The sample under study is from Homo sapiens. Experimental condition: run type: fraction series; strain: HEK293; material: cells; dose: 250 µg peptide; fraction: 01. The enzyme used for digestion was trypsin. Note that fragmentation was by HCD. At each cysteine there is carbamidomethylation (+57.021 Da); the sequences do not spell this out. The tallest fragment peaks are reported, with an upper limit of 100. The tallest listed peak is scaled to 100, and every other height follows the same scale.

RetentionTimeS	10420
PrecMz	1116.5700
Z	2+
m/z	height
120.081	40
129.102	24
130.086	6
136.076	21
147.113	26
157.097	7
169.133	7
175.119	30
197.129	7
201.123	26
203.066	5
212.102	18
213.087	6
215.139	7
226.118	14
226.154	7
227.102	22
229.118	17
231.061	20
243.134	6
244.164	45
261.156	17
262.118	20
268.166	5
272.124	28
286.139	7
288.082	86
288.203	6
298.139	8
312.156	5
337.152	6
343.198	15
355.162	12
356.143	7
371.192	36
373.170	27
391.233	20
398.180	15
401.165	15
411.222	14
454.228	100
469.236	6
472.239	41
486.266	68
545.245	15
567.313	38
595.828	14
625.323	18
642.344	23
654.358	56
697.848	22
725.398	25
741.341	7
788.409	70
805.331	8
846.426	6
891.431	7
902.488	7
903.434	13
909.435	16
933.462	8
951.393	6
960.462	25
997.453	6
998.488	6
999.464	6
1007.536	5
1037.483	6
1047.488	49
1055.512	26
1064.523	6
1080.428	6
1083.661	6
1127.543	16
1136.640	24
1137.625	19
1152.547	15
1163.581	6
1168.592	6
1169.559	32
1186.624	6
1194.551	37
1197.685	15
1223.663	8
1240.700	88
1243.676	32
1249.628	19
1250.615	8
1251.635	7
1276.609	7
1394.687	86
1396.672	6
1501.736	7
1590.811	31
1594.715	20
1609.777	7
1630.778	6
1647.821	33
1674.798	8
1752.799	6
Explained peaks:
y1: 147.113
y2: 261.156
y4: 486.266
y6: 654.358
y7: 725.398
y10: 998.488
y11: 1055.512
y12: 1168.592
y14: 1394.687
y14++: 697.848
y16: 1590.811
y17: 1647.821
b1: 157.097
b2: 272.124
b3: 371.192
b4: 472.239
b6: 642.344
y1-NH3: 130.086
y4-NH3: 469.236
b4-H2O: 454.228
b5-H2O: 567.313
a1: 129.102
a3: 343.198
int. LGP: 268.166
int. EAP: 298.139
Plausible peptides:
* [Carbamyl]-LDVTLGPVPEIGGSEAPAPQNK (near certain, 99%)
Chemical formula: C97H158N26O34; Calculated mass: 2231.1434 Da; Mass error: -8.0 ppm; Cleavages seen: 15 of 21; Neutral mass: 2231.125 Da